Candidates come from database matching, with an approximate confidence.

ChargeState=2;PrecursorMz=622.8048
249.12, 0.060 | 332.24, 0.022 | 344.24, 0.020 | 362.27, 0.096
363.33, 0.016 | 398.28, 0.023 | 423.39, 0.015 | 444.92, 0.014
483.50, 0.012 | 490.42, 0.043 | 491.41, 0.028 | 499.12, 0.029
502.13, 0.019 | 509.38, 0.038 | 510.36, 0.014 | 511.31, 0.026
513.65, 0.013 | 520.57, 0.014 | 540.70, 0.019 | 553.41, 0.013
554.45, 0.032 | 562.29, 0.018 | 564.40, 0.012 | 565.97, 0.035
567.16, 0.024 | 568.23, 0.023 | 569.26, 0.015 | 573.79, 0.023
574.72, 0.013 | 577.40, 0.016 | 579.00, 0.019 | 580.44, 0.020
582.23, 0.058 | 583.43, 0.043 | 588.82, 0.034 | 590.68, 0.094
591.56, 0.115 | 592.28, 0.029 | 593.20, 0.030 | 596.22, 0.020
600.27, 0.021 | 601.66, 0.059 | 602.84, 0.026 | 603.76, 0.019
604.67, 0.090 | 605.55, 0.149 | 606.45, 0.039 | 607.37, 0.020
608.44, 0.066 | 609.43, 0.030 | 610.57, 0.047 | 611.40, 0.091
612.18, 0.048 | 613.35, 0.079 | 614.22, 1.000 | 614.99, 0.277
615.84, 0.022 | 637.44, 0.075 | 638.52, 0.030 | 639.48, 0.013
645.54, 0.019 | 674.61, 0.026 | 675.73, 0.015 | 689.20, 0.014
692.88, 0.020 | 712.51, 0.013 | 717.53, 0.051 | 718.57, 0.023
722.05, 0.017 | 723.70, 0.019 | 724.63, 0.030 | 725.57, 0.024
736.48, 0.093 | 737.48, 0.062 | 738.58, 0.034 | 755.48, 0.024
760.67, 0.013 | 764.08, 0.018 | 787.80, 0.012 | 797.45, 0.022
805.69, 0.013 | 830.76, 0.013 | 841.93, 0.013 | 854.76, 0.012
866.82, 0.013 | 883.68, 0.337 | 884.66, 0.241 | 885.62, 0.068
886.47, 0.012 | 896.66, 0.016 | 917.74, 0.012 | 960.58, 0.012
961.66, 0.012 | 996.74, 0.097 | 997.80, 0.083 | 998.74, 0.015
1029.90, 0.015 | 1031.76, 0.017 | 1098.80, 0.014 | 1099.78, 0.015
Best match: M[Oxidation]TIFVM[Oxidation]SANAK, firm
Modified residues: oxidation on M1 and oxidation on M6
Molecular formula: C53H89N13O17S2
Calculated monoisotopic mass: 1243.5941 Da
Matched intensity: 46%
Bond coverage: 6 of 10
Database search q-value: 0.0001
Protein's organism: Selaginella moellendorffii
Measured neutral mass: 1243.595 Da
Residues whose order the peaks leave open: M1-T2, S7-A8, N9-K11
Assigned peaks:
b2 249.12
y3 332.24
b3 362.27
b3+i 363.33
y5 490.42
b4 509.38
b4+i 510.36
b5 608.44
b5+i 609.43
precursor-H2O(2+) 614.22
y6 637.44
y6+i 638.52
y7 736.48
b6 755.48
y8 883.68
y8+i 884.66
y9 996.74

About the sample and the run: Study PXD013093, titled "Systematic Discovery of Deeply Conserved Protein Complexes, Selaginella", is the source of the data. Sample species: Selaginella moellendorffii. Sample conditions: run type: fraction series; material: green tissue; extract: native protein extract, size exclusion chromatography; fraction: SEC fraction 20. Proteins were proteolysed with trypsin. Data acquired on Orbitrap Fusion Lumos. Fragment masses are of low resolution, good to about 0.5 m/z.